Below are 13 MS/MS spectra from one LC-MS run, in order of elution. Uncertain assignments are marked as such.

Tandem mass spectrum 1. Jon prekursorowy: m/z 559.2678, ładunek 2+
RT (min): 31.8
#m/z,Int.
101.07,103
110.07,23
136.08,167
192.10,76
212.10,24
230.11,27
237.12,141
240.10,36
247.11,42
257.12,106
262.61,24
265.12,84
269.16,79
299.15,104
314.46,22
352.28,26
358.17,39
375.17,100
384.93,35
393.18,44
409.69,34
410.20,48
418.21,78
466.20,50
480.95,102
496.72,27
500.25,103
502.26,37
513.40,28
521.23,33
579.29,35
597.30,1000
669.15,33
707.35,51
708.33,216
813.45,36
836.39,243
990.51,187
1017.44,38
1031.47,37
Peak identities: [(269.16, "y2+ +HL"), (500.25, "y5+ +SGS"), (597.30, "y6+ +P"), (299.15, "y6++"), (265.12, "b2+ +YT"), (393.18, "b3+ +Q"), (521.23, "b4+ +Q"), (579.29, "y6-H2O+"), (707.35, "y7-H2O+"), (708.33, "y7-NH3+"), (836.39, "y8-NH3+"), (418.21, "y8-H2O++"), (247.11, "b2-H2O+"), (375.17, "b3-H2O+"), (237.12, "a2+"), (212.10, "internal TQ-H2O"), (230.11, "internal TQ"), (257.12, "internal QQ"), (358.17, "internal TQQ"), (466.20, "internal PSGSH"), (101.07, "immonium Q"), (110.07, "immonium H"), (136.08, "immonium Y")]
Candidates, best first:
1) YTQQPSGSHL (good)

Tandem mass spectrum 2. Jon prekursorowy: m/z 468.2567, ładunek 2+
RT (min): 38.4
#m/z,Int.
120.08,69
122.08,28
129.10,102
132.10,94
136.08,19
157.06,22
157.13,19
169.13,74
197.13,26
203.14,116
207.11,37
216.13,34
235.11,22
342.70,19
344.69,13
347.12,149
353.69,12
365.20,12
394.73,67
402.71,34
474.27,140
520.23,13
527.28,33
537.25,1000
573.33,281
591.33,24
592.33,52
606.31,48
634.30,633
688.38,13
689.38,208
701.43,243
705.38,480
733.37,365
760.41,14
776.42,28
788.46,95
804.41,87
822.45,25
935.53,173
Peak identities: [(132.10, "y1+ +L"), (203.14, "y2+ +A"), (365.20, "b3+ +RAH"), (537.25, "b5+ +GD"), (634.30, "b6+ +P"), (733.37, "b7+ +V"), (804.41, "b8+ +A"), (402.71, "b8++"), (520.23, "b5-NH3+"), (606.31, "a6+"), (705.38, "a7+"), (776.42, "a8+"), (169.13, "internal PV-CO"), (197.13, "internal PV")]
Candidates, best first:
1) RAHGDPVAL (good)

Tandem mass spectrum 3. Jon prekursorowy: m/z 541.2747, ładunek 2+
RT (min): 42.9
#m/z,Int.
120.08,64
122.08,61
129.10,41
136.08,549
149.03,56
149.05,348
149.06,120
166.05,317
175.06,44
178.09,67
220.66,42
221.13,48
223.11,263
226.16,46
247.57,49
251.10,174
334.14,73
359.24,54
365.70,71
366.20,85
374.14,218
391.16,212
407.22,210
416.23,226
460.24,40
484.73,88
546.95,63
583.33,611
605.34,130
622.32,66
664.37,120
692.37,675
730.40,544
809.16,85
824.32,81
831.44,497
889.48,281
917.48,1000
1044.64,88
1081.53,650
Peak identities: [(359.24, "y3+ +RAL"), (583.33, "y5+ +SH"), (730.40, "y6+ +F"), (365.70, "y6++"), (831.44, "y7+ +T"), (416.23, "y7++"), (251.10, "b2+ +YS"), (407.22, "y7-H2O++"), (334.14, "b3-H2O+"), (223.11, "a2+"), (120.08, "immonium F"), (136.08, "immonium Y")]
Candidates, best first:
1) YSTFSHRAL (good)
Probably mixed in: YSVRVSPQM[+15.9949], charge 2, m/z 541.77; its peaks: y1+ 166.05, y3+ 391.16, b5+ 605.34, b6+ 692.37, b8+ 917.48

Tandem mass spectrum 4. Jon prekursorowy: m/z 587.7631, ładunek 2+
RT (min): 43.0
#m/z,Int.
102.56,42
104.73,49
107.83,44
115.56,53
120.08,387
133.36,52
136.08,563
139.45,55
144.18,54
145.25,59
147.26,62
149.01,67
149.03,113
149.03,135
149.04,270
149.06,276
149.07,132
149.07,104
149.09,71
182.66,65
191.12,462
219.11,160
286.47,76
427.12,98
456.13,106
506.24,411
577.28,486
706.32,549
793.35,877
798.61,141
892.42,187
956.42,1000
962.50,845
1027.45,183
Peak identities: [(506.24, "y4+"), (577.28, "y5+ +A"), (706.32, "y6+ +E"), (793.35, "y7+ +S"), (956.42, "y8+ +Y"), (1027.45, "y9+ +A"), (219.11, "b2+ +FA"), (892.42, "y8-CH4SO+"), (191.12, "a2+"), (120.08, "immonium F"), (136.08, "immonium Y")]
Candidates, best first:
1) FAYSEAPRSM[+15.9949] (firm)

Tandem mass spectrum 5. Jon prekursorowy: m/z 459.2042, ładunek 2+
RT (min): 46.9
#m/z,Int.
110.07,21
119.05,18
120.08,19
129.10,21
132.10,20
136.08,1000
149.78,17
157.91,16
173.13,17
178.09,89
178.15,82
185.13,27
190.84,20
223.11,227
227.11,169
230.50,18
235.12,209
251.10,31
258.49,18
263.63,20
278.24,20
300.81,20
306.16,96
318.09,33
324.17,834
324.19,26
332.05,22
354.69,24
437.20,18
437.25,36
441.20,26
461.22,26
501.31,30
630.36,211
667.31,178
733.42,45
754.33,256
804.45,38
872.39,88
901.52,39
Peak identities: [(227.11, "y2+ +HA"), (324.17, "y3+ +P"), (437.25, "y4+ +I"), (667.31, "y6+ +DD"), (754.33, "y7+ +S"), (251.10, "b2+ +YS"), (306.16, "y3-H2O+"), (223.11, "a2+"), (235.12, "internal PH"), (318.09, "internal SDD"), (441.20, "internal DDIP"), (110.07, "immonium H"), (136.08, "immonium Y")]
Candidates, best first:
1) YSDDIPHA (good)

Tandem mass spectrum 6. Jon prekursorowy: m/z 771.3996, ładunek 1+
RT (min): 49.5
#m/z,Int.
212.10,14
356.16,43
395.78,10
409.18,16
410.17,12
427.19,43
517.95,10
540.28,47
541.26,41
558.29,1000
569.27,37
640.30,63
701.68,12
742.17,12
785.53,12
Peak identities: [(558.29, "y6+"), (569.27, "b6+"), (640.30, "b7+ +A"), (540.28, "y6-H2O+"), (541.26, "y6-NH3+"), (212.10, "internal PN"), (356.16, "internal PNGS"), (427.19, "internal PNGSA")]
Candidates, best first:
1) NVPNGSAL (good)

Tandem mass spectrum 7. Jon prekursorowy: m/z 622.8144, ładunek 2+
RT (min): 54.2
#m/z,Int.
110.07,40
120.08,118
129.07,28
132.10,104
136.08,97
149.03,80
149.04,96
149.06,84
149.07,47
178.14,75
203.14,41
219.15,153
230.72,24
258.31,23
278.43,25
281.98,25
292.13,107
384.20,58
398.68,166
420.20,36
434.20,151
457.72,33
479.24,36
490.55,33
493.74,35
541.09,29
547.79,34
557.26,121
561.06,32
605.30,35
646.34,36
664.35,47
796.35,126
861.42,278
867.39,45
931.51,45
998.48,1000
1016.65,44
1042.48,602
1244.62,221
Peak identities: [(132.10, "y1+ +L"), (203.14, "y2+ +A"), (861.42, "y8+"), (998.48, "y9+ +H"), (384.20, "b3+ +FVH"), (457.72, "b7++"), (1042.48, "b9+ +AG"), (557.26, "b10++ +A"), (219.15, "a2+"), (1244.62, "prec+"), (129.07, "internal AG"), (110.07, "immonium H"), (120.08, "immonium F")]
Candidates, best first:
1) FVHMRENAGAL (good)

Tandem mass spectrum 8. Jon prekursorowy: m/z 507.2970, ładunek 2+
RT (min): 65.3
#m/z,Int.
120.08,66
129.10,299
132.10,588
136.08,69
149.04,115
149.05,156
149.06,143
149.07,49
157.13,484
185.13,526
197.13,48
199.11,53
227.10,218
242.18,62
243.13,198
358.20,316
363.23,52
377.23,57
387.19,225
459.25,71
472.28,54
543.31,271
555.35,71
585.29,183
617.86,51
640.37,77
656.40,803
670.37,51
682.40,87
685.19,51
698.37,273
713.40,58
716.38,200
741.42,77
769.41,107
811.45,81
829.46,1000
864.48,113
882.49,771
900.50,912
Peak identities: [(132.10, "y1+ +L"), (358.20, "y3+ +PE"), (829.46, "y7+"), (900.50, "y8+ +A"), (185.13, "b2+ +LA"), (543.31, "b5+ +KET"), (656.40, "b6+ +L"), (377.23, "b7++ +P"), (882.49, "b8+ +E"), (243.13, "y2-H2O+"), (811.45, "y7-H2O+"), (864.48, "b8-H2O+"), (157.13, "a2+"), (199.11, "internal PE-CO"), (227.10, "internal PE"), (472.28, "internal KETL")]
Candidates, best first:
1) LAKETLPEL (fair)

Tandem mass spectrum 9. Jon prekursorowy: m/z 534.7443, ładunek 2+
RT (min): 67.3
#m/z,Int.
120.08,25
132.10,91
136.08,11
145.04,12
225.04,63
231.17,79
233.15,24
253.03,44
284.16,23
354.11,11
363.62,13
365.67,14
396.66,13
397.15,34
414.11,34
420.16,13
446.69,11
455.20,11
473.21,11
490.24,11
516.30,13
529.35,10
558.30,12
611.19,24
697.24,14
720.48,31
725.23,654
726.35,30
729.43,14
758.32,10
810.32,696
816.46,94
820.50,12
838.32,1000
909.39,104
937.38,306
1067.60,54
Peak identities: -
Candidates, best first: unidentified

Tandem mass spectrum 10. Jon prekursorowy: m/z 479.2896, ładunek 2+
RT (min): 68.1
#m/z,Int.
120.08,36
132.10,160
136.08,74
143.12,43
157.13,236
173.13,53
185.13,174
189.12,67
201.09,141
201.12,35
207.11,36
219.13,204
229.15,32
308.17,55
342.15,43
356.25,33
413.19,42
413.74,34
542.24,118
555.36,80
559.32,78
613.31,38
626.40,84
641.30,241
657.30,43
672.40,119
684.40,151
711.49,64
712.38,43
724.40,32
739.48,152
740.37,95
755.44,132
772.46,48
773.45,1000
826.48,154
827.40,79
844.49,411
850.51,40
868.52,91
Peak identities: [(559.32, "y5+"), (672.40, "y6+ +L"), (773.45, "y7+ +T"), (844.49, "y8+ +A"), (185.13, "b2+ +LA"), (555.36, "b5+ +TLR"), (626.40, "b6+ +A"), (739.48, "b7+ +L"), (868.52, "b8+ +E"), (201.09, "y2-H2O+"), (755.44, "y7-H2O+"), (826.48, "y8-H2O+"), (413.74, "y8-H2O++"), (850.51, "b8-H2O+"), (157.13, "a2+"), (711.49, "a7+")]
Candidates, best first:
1) LATLRALEA (firm)

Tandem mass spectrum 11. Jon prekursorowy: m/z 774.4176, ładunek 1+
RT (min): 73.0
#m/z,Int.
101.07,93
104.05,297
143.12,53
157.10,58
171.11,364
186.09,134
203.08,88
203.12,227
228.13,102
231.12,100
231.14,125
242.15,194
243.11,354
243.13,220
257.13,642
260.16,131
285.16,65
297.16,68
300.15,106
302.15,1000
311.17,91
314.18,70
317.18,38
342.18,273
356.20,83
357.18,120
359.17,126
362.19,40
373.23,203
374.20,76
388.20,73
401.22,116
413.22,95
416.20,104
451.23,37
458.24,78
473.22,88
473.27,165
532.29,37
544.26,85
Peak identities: [(260.16, "y2+ +QL"), (317.18, "y3+ +G"), (374.20, "y4+ +G"), (473.27, "y5+ +V"), (171.11, "b2+ +VA"), (302.15, "b3+ +M"), (401.22, "b4+ +V"), (458.24, "b5+ +G"), (242.15, "y2-H2O+"), (357.18, "y4-NH3+"), (143.12, "a2+"), (373.23, "a4+"), (243.11, "internal GGQ"), (342.18, "internal VGGQ"), (359.17, "internal AMVG"), (101.07, "immonium Q"), (104.05, "immonium M")]
Candidates, best first:
1) VAMVGGQL (good)

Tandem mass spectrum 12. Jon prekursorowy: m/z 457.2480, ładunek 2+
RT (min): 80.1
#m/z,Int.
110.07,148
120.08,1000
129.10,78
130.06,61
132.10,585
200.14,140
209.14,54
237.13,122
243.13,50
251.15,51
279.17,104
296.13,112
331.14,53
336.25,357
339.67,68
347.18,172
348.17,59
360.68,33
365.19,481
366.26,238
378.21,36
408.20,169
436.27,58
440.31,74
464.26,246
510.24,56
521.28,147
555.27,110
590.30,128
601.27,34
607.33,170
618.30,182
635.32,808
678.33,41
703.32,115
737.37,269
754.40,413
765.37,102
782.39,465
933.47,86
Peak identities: [(132.10, "y1+ +L"), (279.17, "y2+ +F"), (365.19, "b3+ +NIH"), (464.26, "b4+ +V"), (521.28, "b5+ +G"), (635.32, "b6+ +N"), (782.39, "b7+ +F"), (347.18, "b3-H2O+"), (348.17, "b3-NH3+"), (618.30, "b6-NH3+"), (765.37, "b7-NH3+"), (200.14, "a2+"), (436.27, "a4+"), (607.33, "a6+"), (754.40, "a7+"), (209.14, "internal HV-CO"), (237.13, "internal HV"), (251.15, "internal IH"), (408.20, "internal HVGN"), (110.07, "immonium H"), (120.08, "immonium F")]
Candidates, best first:
1) NIHVGNFL (good)

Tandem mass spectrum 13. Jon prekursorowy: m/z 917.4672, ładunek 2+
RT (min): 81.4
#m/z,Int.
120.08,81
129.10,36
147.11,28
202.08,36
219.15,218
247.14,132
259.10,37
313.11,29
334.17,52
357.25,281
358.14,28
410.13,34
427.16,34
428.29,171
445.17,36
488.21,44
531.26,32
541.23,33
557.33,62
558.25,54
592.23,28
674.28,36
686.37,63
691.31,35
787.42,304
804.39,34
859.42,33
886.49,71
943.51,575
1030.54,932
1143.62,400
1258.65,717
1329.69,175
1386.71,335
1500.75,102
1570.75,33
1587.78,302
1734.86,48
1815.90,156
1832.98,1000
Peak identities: [(147.11, "y1+ +K"), (357.25, "y3+ +PL"), (428.29, "y4+ +A"), (557.33, "y5+ +E"), (686.37, "y6+ +E"), (787.42, "y7+ +T"), (886.49, "y8+ +V"), (943.51, "y9+ +G"), (1030.54, "y10+ +S"), (1143.62, "y11+ +L"), (1258.65, "y12+ +D"), (1329.69, "y13+ +A"), (1386.71, "y14+ +G"), (1500.75, "y15+ +N"), (1587.78, "y16+ +S"), (1734.86, "y17+ +F"), (247.14, "b2+ +VF"), (334.17, "b3+ +S"), (691.31, "b7+"), (804.39, "b8+ +L"), (129.10, "y1-H2O+"), (1570.75, "y16-NH3+"), (859.42, "y17-NH3++"), (488.21, "b5-NH3+"), (674.28, "b7-NH3+"), (219.15, "a2+"), (202.08, "internal SN"), (259.10, "internal SNG"), (358.14, "internal NGAD"), (120.08, "immonium F")]
Candidates, best first:
1) VFSNGADLSGVTEEAPLK (firm)

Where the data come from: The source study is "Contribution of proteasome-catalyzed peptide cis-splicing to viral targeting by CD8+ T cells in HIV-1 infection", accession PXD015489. This one is from Homo sapiens. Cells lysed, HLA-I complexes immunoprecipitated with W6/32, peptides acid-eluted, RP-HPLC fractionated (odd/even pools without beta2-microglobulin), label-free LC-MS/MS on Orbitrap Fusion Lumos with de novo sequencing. Experimental condition: strain: CD4.221 HLA-C*03:03 transfectant; material: B cell line cells; treatment: HIV-1 NL4-3 infection; extract: HLA class I-bound peptides (W6/32 immunoprecipitation). The peptides were analyzed without enzymatic digestion. Note that the instrument was Orbitrap Fusion Lumos.